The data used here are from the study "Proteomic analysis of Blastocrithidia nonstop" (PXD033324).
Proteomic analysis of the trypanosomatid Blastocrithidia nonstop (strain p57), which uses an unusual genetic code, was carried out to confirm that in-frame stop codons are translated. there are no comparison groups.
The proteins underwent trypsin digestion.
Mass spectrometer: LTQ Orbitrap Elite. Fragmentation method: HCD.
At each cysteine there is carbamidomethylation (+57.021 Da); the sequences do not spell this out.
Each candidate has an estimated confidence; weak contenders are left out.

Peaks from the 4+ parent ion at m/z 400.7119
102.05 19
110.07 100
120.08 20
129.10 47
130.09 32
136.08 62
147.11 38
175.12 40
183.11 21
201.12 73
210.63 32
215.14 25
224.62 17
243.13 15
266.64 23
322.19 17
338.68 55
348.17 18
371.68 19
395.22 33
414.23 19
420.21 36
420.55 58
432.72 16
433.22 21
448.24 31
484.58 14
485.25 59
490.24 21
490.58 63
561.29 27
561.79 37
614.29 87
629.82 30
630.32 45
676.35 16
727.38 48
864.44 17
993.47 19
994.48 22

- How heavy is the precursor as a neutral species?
  Subtract 1.00728 from the m/z and multiply the result by 4: 1598.818 Da.

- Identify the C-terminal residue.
  R (arginine).

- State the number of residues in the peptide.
  Its length is 12 residues.

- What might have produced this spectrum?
  LEVHKEHLEYFR (99%)

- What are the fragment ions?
  102.05 is imm. E | 110.07 is imm. H | 120.08 is imm. F | 136.08 is imm. Y | 175.12 is y1 | 215.14 is a2 | 243.13 is b2 | 322.19 is y2 | 420.21 is y9³⁺ | 432.72 is y6²⁺ | 485.25 is y3 | 561.29 is y8²⁺ | 561.79 is y8²⁺ 13C | 614.29 is y4 | 629.82 is y9²⁺ | 630.32 is y9²⁺ 13C | 727.38 is y5 | 864.44 is y6 | 993.47 is y7 | 994.48 is y7 13C

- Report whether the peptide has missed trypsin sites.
  Yes, 1: after K5.

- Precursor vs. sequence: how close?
  The m/z should be 400.7124 in theory, so the error is -1.3 ppm.

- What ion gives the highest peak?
  At m/z 110.07 the ion is imm. H, which denotes the immonium ion of histidine.